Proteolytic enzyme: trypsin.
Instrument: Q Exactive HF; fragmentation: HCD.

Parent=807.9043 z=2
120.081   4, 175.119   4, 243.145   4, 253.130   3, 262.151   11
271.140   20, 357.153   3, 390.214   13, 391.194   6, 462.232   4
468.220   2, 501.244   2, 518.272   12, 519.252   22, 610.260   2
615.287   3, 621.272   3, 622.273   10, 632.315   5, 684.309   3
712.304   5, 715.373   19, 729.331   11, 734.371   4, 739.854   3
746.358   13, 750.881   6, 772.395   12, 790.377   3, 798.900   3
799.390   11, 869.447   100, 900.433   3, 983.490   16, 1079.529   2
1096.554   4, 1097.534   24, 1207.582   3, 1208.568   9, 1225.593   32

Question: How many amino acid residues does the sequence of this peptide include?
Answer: Its length is 14 residues.

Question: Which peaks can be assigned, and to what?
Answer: 869.447 is y(9) | 1225.593 is y(12) | 1097.534 is y(11) | 519.252 is y(5) | 715.373 is y(7) | 983.490 is y(10) | 746.358 is b(5) | 390.214 is b(2) | 518.272 is b(3) | 772.395 is y(8) | 799.390 is precursor-NH3 2+ | 262.151 is y(2) | 729.331 is b(5)-NH3 | 1208.568 is y(12)-NH3 | 391.194 is y(3) | 632.315 is b(4) | 734.371 is y(13) 2+ | 175.119 is y(1) | 1096.554 is b(9) | 120.081 is Imm-F | 462.232 is y(4) | 900.433 is b(7) | 357.153 is QNN internal | 798.900 is precursor-H2O 2+ | 1207.582 is b(11)-NH3 | 615.287 is b(4)-NH3 | 1079.529 is b(9)-NH3 | 501.244 is b(3)-NH3

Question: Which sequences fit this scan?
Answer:
1. FK[+114.0429]QNNPGPVGAESR (prob. 99%)